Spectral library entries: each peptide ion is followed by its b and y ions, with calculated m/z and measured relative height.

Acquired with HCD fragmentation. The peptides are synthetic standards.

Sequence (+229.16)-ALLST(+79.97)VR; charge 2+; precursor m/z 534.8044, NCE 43
-----
{175.119, 100%} "y1"
{274.187, 35%} "y2"
{301.207, 38%} "b1"
{414.291, 68%} "b2"
{527.375, 45%} "b3"
{614.407, 6%} "b4"
-----

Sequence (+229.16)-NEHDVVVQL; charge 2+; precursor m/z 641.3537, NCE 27
-----
{260.160, 23%} "y2"
{359.229, 11%} "y3"
{363.174, 23%} "b4 2+"
{412.709, 65%} "b5 2+"
{458.297, 2%} "y4"
{462.243, 100%} "b6 2+"
{473.256, 2%} "b2"
{511.777, 41%} "b7 2+"
{575.806, 39%} "b8 2+"
{610.315, 7%} "b3"
{725.342, 8%} "b4"
{824.410, 13%} "b5"
{923.478, 25%} "b6"
{1022.547, 24%} "b7"
-----

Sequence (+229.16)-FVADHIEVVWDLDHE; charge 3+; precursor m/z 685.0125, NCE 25
-----
{148.060, 3%} "y1"
{285.119, 16%} "y2"
{400.146, 5%} "y3"
{400.219, 100%} "b5 2+"
{456.761, 43%} "b6 2+"
{513.230, 11%} "y4"
{521.282, 79%} "b7 2+"
{570.816, 79%} "b8 2+"
{620.350, 42%} "b9 2+"
{628.257, 12%} "y5"
{662.371, 21%} "b4"
{696.333, 7%} "y11 2+"
{713.390, 6%} "b10 2+"
{770.904, 20%} "b11 2+"
{799.430, 22%} "b5"
{814.337, 37%} "y6"
{827.446, 3%} "b12 2+"
{884.959, 18%} "b13 2+"
{913.405, 23%} "y7"
{1012.473, 19%} "y8"
{1141.516, 35%} "y9"
{1254.600, 6%} "y10"
-----

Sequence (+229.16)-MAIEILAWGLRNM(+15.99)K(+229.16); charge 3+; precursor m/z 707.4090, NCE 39
-----
{361.211, 75%} "b1"
{376.276, 50%} "y1"
{432.248, 75%} "b2"
{545.332, 50%} "b3"
{674.374, 100%} "b4"
{742.436, 25%} "b11 2+"
{787.459, 75%} "b5"
{788.448, 25%} "y11 2+"
{900.543, 50%} "b6"
{971.580, 50%} "b7"
-----

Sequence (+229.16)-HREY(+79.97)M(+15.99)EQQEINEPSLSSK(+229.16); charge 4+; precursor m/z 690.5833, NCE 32
-----
{175.115, 2%} "b2 3+"
{275.674, 2%} "y3 2+"
{332.216, 2%} "y4 2+"
{376.276, 24%} "y1"
{424.258, 44%} "y6 2+"
{433.851, 2%} "b7 3+"
{463.308, 48%} "y2"
{476.537, 4%} "b8 3+"
{519.552, 9%} "b9 3+"
{550.340, 100%} "y3"
{586.244, 5%} "b6 2+"
{595.261, 2%} "b11 3+"
{638.275, 30%} "b12 3+"
{650.273, 14%} "b7 2+"
{663.424, 20%} "y4"
{714.302, 27%} "b8 2+"
{750.456, 22%} "y5"
{778.824, 78%} "b9 2+"
{835.366, 38%} "b10 2+"
{847.509, 35%} "y6"
{892.387, 32%} "b11 2+"
{956.909, 56%} "b12 2+"
{1048.951, 2%} "b14 2+"
{1090.594, 2%} "y8"
-----

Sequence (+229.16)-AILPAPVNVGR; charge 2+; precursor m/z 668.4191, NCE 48
-----
{175.119, 20%} "y1"
{232.140, 7%} "y2"
{301.207, 100%} "b1"
{331.209, 5%} "y3"
{414.291, 54%} "b2"
{445.252, 5%} "y4"
{527.375, 37%} "b3"
{544.320, 1%} "y5"
{624.428, 3%} "b4"
{641.373, 8%} "y6"
{695.465, 22%} "b5"
{712.410, 3%} "y7"
{809.463, 18%} "y8"
{922.547, 4%} "y9"
{1035.631, 2%} "y10"
-----

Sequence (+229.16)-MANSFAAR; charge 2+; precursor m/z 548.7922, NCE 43
-----
{175.119, 100%} "y1"
{246.156, 11%} "y2"
{317.193, 7%} "y3"
{361.211, 32%} "b1"
{432.248, 22%} "b2"
{464.262, 7%} "y4"
{546.291, 40%} "b3"
{551.294, 10%} "y5"
{633.323, 59%} "b4"
{665.337, 5%} "y6"
{736.374, 15%} "y7"
{780.391, 21%} "b5"
{851.428, 10%} "b6"
-----

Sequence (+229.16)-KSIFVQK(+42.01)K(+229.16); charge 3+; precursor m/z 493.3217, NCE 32
-----
{273.694, 9%} "y2 2+"
{337.724, 10%} "y3 2+"
{353.228, 5%} "b4 2+"
{376.276, 100%} "y1"
{387.258, 9%} "y4 2+"
{445.297, 15%} "b2"
{546.381, 64%} "y2"
{551.845, 3%} "b7 2+"
{558.381, 67%} "b3"
{674.440, 50%} "y3"
{705.450, 54%} "b4"
{773.508, 14%} "y4"
{804.518, 12%} "b5"
{932.577, 3%} "b6"
-----

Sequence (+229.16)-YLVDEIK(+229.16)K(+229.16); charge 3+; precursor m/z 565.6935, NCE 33
-----
{367.270, 7%} "y2 2+"
{376.276, 14%} "y1"
{393.234, 23%} "b1"
{423.812, 28%} "y3 2+"
{488.334, 100%} "y4 2+"
{506.318, 16%} "b2"
{545.847, 16%} "y5 2+"
{595.381, 23%} "y6 2+"
{605.386, 12%} "b3"
{651.924, 37%} "y7 2+"
{660.402, 12%} "b7 2+"
{720.413, 42%} "b4"
{849.456, 9%} "b5"
{962.540, 5%} "b6"
-----

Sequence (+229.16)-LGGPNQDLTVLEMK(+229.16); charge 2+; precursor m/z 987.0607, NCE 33
-----
{343.254, 90%} "b1"
{376.276, 87%} "y1"
{400.276, 58%} "b2"
{457.297, 46%} "b3"
{507.316, 87%} "y2"
{636.359, 55%} "y3"
{668.393, 10%} "b5"
{749.443, 62%} "y4"
{796.451, 14%} "b6"
{848.511, 43%} "y5"
{911.478, 100%} "b7"
{949.559, 38%} "y6"
{1024.562, 26%} "b8"
{1062.643, 49%} "y7"
{1125.610, 34%} "b9"
{1177.670, 26%} "y8"
{1224.679, 29%} "b10"
{1337.763, 33%} "b11"
{1466.805, 16%} "b12"
{1630.867, 14%} "y13"
-----

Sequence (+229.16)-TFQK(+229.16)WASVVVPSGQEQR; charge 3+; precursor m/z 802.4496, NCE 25
-----
{175.119, 7%} "y1"
{303.178, 23%} "y2"
{331.218, 5%} "b1"
{401.196, 11%} "y7 2+"
{450.730, 3%} "y8 2+"
{478.286, 2%} "b2"
{482.305, 14%} "b4 2+"
{575.345, 20%} "b5 2+"
{606.345, 3%} "b3"
{610.863, 42%} "b6 2+"
{617.300, 2%} "y5"
{654.379, 37%} "b7 2+"
{703.913, 57%} "b8 2+"
{753.448, 98%} "b9 2+"
{801.385, 89%} "y7"
{802.982, 100%} "b10 2+"
{895.024, 2%} "b12 2+"
{900.453, 20%} "y8"
{964.531, 2%} "y15 2+"
{987.564, 2%} "b14 2+"
{999.522, 19%} "y9"
{1038.065, 4%} "y16 2+"
{1052.086, 9%} "b15 2+"
{1098.590, 5%} "y10"
{1116.115, 3%} "b16 2+"
{1185.622, 7%} "y11"
{1256.659, 3%} "y12"
{1442.739, 1%} "y13"
-----

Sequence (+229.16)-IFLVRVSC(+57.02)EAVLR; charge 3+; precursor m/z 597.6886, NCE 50
-----
{175.119, 100%} "y1"
{288.203, 11%} "y2"
{343.254, 66%} "b1"
{387.271, 4%} "y3"
{429.792, 8%} "b5 2+"
{458.309, 18%} "y4"
{490.323, 73%} "b2"
{522.842, 5%} "b7 2+"
{587.351, 6%} "y5"
{602.857, 3%} "b8 2+"
{603.407, 48%} "b3"
{667.379, 8%} "b9 2+"
{702.475, 11%} "b4"
{747.382, 6%} "y6"
{834.414, 17%} "y7"
{933.482, 9%} "y8"
{1333.750, 3%} "b9"
-----

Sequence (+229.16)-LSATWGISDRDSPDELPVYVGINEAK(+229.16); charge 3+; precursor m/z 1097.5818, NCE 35
-----
{343.254, 47%} "b1"
{376.276, 61%} "y1"
{430.286, 28%} "b2"
{447.313, 53%} "y2"
{501.323, 19%} "b3"
{576.355, 22%} "y3"
{602.371, 31%} "b4"
{658.862, 6%} "b10 2+"
{659.882, 6%} "y10 2+"
{690.398, 56%} "y4"
{716.375, 47%} "b11 2+"
{759.891, 8%} "b12 2+"
{788.450, 14%} "b5"
{803.482, 17%} "y5"
{845.472, 19%} "b6"
{860.504, 100%} "y6"
{865.931, 100%} "b14 2+"
{930.452, 67%} "b15 2+"
{958.556, 22%} "b7"
{959.572, 50%} "y7"
{986.994, 50%} "b16 2+"
{1035.521, 22%} "b17 2+"
{1066.065, 42%} "y17 2+"
{1085.055, 36%} "b18 2+"
{1122.636, 42%} "y8"
{1160.615, 31%} "b9"
{1166.587, 33%} "b19 2+"
{1167.095, 50%} "y19 2+"
{1216.121, 14%} "b20 2+"
{1221.704, 8%} "y9"
{1244.631, 14%} "b21 2+"
{1252.147, 8%} "y21 2+"
{1301.174, 6%} "b22 2+"
{1318.757, 61%} "y10"
{1345.187, 3%} "y22 2+"
{1395.711, 3%} "y23 2+"
{1422.716, 6%} "b24 2+"
{1474.746, 11%} "y25 2+"
{1560.883, 22%} "y12"
{1730.855, 3%} "b14"
{1972.981, 3%} "b16"
-----

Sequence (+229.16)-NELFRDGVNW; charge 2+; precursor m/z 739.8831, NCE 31
-----
{205.097, 16%} "y1"
{319.140, 30%} "y2"
{344.213, 32%} "b1"
{445.258, 36%} "b5 2+"
{473.256, 55%} "b2"
{502.772, 100%} "b6 2+"
{531.282, 8%} "b7 2+"
{580.817, 21%} "b8 2+"
{586.340, 56%} "b3"
{637.838, 85%} "b9 2+"
{733.408, 46%} "b4"
{746.358, 9%} "y6"
{893.426, 16%} "y7"
{1004.536, 9%} "b6"
{1006.510, 42%} "y8"
{1061.558, 4%} "b7"
{1135.553, 33%} "y9"
{1160.626, 10%} "b8"
{1274.669, 9%} "b9"
-----